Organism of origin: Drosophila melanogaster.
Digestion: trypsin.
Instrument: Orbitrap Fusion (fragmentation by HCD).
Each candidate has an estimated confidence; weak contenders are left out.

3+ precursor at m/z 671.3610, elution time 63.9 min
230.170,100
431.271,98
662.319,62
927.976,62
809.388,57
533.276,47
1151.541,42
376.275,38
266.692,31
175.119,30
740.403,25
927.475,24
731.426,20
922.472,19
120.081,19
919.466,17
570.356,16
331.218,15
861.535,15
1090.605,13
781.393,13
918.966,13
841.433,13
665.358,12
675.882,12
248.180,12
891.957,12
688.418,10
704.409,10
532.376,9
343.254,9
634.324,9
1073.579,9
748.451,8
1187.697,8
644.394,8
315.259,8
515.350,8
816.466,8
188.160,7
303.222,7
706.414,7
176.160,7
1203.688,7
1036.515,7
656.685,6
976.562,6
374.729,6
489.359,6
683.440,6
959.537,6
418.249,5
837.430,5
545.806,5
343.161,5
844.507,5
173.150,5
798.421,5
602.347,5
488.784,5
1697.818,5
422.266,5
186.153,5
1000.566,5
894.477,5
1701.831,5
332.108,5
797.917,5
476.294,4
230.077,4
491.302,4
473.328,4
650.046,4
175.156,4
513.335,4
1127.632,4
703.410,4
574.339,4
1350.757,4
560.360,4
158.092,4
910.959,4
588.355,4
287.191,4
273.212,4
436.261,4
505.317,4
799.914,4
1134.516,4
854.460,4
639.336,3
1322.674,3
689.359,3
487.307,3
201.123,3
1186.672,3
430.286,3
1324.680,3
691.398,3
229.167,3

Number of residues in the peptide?
13 residues.

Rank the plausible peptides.
1. (tmt)-TSDEFLNDLSEK(tmt)R - 99%

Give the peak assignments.
120.081 Imm-F | 158.092 y1-NH3 | 175.119 y1 | 201.123 internal-LS | 230.077 internal-ND | 230.170 tag ion | 266.692 y2++ | 303.222 a1 | 331.218 b1 | 332.108 internal-SDE | 343.161 internal-LND | 374.729 y4++ | 418.249 b2 | 422.266 y5-H2O++ | 431.271 y5++ | 487.307 internal-EK(tmt) | 488.784 y6++ | 515.350 y2-NH3 | 532.376 y2 | 533.276 b3 | 545.806 y7++ | 574.339 internal-SEK(tmt) | 602.347 y8++ | 634.324 a4 | 644.394 y3-NH3 | 662.319 b4 | 665.358 parent-H2O+++ | 675.882 y9++ | 731.426 y4-NH3 | 740.403 y10++ | 748.451 y4 | 781.393 a5 | 797.917 y11++ | 798.421 y11++ 13C | 809.388 b5 | 841.433 y12++ | 844.507 y5-NH3 | 861.535 y5 | 894.477 a6 | 922.472 b6 | 959.537 y6-NH3 | 976.562 y6 | 1036.515 b7 | 1073.579 y7-NH3 | 1090.605 y7 | 1134.516 b8-NH3 | 1151.541 b8 | 1186.672 y8-NH3 | 1203.688 y8 | 1350.757 y9

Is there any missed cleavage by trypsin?
1; cleavage was missed after K12.

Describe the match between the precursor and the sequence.
The m/z should be 671.3615 in theory, so the error is -0.8 ppm.